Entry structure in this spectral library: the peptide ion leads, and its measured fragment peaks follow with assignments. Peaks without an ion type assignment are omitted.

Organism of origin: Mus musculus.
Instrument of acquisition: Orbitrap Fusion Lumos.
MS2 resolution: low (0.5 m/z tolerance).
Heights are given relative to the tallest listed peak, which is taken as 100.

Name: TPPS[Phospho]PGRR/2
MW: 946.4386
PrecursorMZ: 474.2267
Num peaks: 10
171.1 57 a2
175.1 39 y1
199.2 40 b2
277.9 62 y5-98(2+)
425.4 100 parent-98(2+)
485.3 17 y4
554.3 12 y5-98
634.3 17 y5-18
651.4 59 y6-98
749.3 9 y6
Match probability: 0.95